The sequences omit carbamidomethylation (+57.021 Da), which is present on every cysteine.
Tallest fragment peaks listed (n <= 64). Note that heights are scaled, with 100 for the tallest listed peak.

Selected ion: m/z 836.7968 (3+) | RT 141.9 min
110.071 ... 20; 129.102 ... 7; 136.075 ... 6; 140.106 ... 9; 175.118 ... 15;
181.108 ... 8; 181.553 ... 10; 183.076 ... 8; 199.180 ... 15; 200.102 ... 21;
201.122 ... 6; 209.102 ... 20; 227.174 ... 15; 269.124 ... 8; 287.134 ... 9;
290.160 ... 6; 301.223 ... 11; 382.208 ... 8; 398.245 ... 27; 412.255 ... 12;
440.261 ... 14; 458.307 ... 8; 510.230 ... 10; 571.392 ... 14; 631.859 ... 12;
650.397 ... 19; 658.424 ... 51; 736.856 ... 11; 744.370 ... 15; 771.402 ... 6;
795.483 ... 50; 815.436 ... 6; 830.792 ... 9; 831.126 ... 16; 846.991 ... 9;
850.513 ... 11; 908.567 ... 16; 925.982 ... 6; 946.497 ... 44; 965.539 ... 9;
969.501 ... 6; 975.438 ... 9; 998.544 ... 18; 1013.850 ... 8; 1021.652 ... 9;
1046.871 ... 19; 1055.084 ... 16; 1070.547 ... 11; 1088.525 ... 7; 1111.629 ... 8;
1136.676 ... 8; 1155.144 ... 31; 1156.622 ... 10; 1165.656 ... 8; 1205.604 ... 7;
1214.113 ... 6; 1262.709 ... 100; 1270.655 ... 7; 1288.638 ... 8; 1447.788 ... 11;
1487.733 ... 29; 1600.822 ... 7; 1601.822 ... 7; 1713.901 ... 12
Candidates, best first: {"AQSLLSTDREASIDILHSIVK(+56.03)R": "probable"}
Monoisotopic mass: 2507.3708 Da
Precursor error: -0.9 ppm
Share of listed intensity explained: 53%
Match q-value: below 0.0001
From protein: 26S proteasome non-ATPase regulatory subunit 11 (PSMD11, O00231)
Species: Homo sapiens
Neutral mass: 2507.369 Da
Peak annotations: 110.071 -> imm. H | 175.118 -> y1 | 183.076 -> b2-NH3 | 199.180 -> internal LL-CO | 200.102 -> b2 | 201.122 -> internal SL | 227.174 -> internal LL | 269.124 -> b3-H2O | 287.134 -> b3 | 382.208 -> b4-H2O | 398.245 -> y6 2+ | 458.307 -> y3 | 571.392 -> y4 | 658.424 -> y5 | 744.370 -> b14 2+ | 795.483 -> y6 | 830.792 -> prec-H2O 3+ | 831.126 -> prec-NH3 3+ | 846.991 -> y14 2+ | 908.567 -> y7 | 925.982 -> b17 2+ | 969.501 -> b18 2+ | 998.544 -> y17 2+ | 1021.652 -> y8 | 1055.084 -> y18 2+ | 1111.629 -> y19 2+ | 1136.676 -> y9 | 1155.144 -> y20 2+ | 1487.733 -> b14 | 1600.822 -> b15 | 1601.822 -> b15 isotope | 1713.901 -> b16

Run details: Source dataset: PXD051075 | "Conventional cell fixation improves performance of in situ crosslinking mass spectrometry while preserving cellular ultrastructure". Species in the dataset: Escherichia coli and Homo sapiens. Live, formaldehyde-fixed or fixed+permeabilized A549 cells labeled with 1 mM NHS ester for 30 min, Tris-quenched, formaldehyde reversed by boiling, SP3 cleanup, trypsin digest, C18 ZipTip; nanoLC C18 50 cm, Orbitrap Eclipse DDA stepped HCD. Enzymatic digestion was performed using trypsin. MS2 spectra: HCD, acquired on Orbitrap Eclipse.